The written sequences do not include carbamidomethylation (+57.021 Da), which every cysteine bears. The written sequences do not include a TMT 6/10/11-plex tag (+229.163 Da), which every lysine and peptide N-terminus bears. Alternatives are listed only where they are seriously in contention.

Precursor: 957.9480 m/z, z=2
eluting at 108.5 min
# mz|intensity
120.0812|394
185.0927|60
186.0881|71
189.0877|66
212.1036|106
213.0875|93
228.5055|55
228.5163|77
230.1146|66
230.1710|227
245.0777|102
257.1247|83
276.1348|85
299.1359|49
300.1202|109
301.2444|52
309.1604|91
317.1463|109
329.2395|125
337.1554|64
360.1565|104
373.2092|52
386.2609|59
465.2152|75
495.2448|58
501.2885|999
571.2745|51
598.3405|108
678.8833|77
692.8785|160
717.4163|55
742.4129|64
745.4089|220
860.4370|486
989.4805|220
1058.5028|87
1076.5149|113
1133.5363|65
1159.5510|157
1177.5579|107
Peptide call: VGDPFDESTFQGAQTS
Chance of being right: 99%
Other contenders: nothing close
Modified residues: only the fixed ones | Calculated mass: 1913.8846 Da | Precursor error: -1.6 ppm | Matched intensity: 81% | Cleavages seen: 9 of 15 | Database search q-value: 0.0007 | Organism: Saccharomyces cerevisiae | Precursor neutral mass: 1913.881 Da | Specificity: one end was not made by the enzyme | Order not shown by the fragments: F10-S16
Peak identities:
120.0812 immonium F
185.0927 DP-CO internal
186.0881 QG internal
189.0877 y2-H2O
212.1036 QT-H2O internal
213.0875 DP internal
230.1146 QT internal
230.1710 cleaved tag
245.0777 DE internal
257.1247 QGA internal
276.1348 FQ internal
301.2444 a1
317.1463 y3-H2O
329.2395 b1
360.1565 DPF internal
386.2609 b2
501.2885 b3
598.3405 b4
717.4163 a5
745.4089 b5
860.4370 b6
989.4805 b7
1058.5028 b8-H2O
1076.5149 b8
1159.5510 b9-H2O
1177.5579 b9

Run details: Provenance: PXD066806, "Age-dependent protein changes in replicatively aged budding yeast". Source organism: Saccharomyces cerevisiae. Experimental condition: strain: BY4743 (diploid); material: isolated nuclei. Peptides were generated by digestion with trypsin. The instrument was Q Exactive.